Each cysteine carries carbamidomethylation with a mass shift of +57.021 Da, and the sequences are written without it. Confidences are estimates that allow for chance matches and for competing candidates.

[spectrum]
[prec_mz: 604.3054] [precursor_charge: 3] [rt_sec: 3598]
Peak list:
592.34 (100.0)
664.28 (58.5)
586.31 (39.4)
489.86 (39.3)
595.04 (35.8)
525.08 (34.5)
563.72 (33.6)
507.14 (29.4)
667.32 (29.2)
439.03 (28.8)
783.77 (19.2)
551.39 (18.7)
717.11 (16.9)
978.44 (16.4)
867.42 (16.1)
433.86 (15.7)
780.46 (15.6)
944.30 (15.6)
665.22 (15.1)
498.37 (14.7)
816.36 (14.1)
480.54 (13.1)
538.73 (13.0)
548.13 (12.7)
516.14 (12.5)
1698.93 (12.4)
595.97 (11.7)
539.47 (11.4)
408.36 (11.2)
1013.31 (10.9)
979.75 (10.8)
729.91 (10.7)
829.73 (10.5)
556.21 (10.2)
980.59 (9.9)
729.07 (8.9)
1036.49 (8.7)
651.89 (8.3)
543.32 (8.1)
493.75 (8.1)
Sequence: QAEMEGAVQSIQGELSK[Label:13C(6)]
Certainty: probable, 90%
Modifications: a heavy SILAC label on K17 | Molecular formula: C68[13C]6H125N21O29S | Calculated mass: 1809.8874 Da | Error: +3.8 ppm | Explained intensity: 35% | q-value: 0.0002 | Protein match: Caveolae-associated protein 1 (Cavin1, O54724) | Protein's organism: Mus musculus | Measured neutral mass: 1809.894 Da | Order not fixed by the main ion series: Q1-A7, Q12-E14, L15-S16
Assignments: 667.32: y6; 780.46: y7; 867.42: y8; 498.37: y9^2; 548.13: y10^2; 717.11: b7; 816.36: b8; 944.30: b9; 516.14: b10^2; 729.91: b14^2; 829.73: b16^2; 978.44: y9-NH3; 538.73: y10-H2O^2; 1013.31: b10-H2O; 507.14: b10-H2O^2; 563.72: b11-H2O^2; 539.47: y5 or y10-NH3^2

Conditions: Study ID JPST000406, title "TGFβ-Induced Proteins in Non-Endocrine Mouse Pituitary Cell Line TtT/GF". Sample source (organism): Mus musculus. Sample conditions: strain: TtT/GF; material: cultured cells; silac mix: vehicle (light) and SB431542 TGFβ receptor I inhibitor (heavy); fraction: fraction 2. The proteins were cleaved with trypsin. Instrument = LTQ Orbitrap. Fragment m/z values are accurate only to about 0.5.